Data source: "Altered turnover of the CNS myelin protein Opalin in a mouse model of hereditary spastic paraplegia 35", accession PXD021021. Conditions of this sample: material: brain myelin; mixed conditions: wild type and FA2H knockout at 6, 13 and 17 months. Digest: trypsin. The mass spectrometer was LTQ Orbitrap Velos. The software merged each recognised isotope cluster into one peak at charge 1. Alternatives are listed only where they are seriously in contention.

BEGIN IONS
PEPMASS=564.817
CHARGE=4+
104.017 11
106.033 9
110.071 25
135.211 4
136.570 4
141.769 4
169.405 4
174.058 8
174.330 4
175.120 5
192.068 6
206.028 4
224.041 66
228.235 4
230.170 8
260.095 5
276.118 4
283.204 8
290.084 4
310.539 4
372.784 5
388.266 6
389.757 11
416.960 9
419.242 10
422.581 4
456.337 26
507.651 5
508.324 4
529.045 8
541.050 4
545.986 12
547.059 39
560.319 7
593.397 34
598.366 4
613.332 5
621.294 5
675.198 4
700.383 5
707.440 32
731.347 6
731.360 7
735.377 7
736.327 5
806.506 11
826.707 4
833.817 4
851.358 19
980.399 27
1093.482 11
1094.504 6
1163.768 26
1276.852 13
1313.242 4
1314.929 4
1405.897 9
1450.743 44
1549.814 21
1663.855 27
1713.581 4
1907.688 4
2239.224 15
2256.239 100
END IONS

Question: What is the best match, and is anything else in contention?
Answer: (tmt)-LIHNVK(tmt)IEDDSDMIR 0.99

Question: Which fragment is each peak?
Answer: 175.120 [y1+] | 419.242 [y3+] | 621.294 [y5+] | 736.327 [y6+] | 851.358 [y7+] | 980.399 [y8+] | 1093.482 [y9+] | 1450.743 [y10+] | 1549.814 [y11+] | 1663.855 [y12+] | 456.337 [b2+] | 593.397 [b3+] | 707.440 [b4+] | 806.506 [b5+] | 1163.768 [b6+] | 1276.852 [b7+] | 1405.897 [b8+] | 507.651 [b9+++] | 545.986 [b10+++] | 613.332 [b12+++] | 560.319 [prec-H2O++++] | 2256.239 [prec+] | 110.071 [imm. H] | 230.170 [tag ion]

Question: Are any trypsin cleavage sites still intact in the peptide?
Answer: Missed cleavages: 1; C-terminal to K6.

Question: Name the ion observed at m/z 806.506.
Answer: The ion b5+ accounts for m/z 806.506: the first 5 residues (LIHNV), charge 1+.